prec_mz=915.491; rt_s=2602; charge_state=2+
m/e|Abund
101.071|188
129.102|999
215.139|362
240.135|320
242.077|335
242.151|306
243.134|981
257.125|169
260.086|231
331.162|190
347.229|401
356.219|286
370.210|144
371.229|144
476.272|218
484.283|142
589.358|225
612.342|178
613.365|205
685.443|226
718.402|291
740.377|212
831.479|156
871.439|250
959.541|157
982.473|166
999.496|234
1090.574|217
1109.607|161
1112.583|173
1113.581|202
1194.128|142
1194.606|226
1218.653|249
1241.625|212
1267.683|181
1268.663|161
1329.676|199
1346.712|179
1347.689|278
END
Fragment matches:
immonium Q	101.071
a2	215.139
LQ internal	242.151
b2	243.134
QQ internal	257.125
y3	347.229
b3	356.219
LQQ internal	370.210
LEK internal	371.229
y4	476.272
b4	484.283
y5	589.358
b5	612.342
y6	718.402
y7	831.479
b7	871.439
y8	959.541
b8-NH3	982.473
b8	999.496
y9	1090.574
b9	1112.583
b9 13C	1113.581
y10	1218.653
b10	1241.625
y11-NH3	1329.676
y11	1346.712
Rank 1: LELQQQMQIELEKLS, probability 99%
Formula: C79H136N20O27S; Calculated mass: 1828.9605 Da; Share of listed intensity explained: 62%; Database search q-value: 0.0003; Observed mass: 1828.967 Da; Termini: one end was not made by the enzyme

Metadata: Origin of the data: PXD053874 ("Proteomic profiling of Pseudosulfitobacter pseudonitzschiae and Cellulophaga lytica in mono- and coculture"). Species in the dataset: Cellulophaga lytica and Pseudosulfitobacter pseudonitzschiae. Recorded for this sample: material: cells from agar colonies; medium: RMAR agar (1.2% agar). Protein cleavage by trypsin. Instrument = Orbitrap Exploris 480; fragmentation = HCD.